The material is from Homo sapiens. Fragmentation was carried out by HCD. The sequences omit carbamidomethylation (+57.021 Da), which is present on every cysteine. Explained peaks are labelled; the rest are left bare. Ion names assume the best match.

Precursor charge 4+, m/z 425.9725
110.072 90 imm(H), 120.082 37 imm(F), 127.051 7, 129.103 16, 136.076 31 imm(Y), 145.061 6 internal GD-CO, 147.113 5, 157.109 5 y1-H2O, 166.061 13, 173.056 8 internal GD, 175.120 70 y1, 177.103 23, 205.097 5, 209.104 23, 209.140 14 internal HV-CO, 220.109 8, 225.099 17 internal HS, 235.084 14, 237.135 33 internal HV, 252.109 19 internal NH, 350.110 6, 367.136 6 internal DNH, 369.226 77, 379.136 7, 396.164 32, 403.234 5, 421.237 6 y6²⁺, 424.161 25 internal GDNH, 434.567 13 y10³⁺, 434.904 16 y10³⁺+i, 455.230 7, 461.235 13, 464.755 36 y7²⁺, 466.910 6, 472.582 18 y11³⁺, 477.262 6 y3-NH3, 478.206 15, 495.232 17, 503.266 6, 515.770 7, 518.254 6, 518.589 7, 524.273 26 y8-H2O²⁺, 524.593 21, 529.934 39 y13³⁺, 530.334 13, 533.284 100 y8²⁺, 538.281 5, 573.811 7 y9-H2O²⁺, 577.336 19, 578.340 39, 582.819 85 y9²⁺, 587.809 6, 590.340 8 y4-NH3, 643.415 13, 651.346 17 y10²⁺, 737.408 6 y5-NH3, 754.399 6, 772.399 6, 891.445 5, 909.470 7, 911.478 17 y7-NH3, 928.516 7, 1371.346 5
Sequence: LGDNHVHSSFIYRR [99%]
Theoretical neutral mass: 1699.8543 Da
Intensity explained: 61%
Backbone bonds with an ion: 8 of 13
Protein: Bone morphogenetic protein 5 (BMP5, P22003)
Protein's organism: Homo sapiens
Precursor neutral mass: 1699.861 Da
Residues the ladder does not order: G2-D3, S9-R13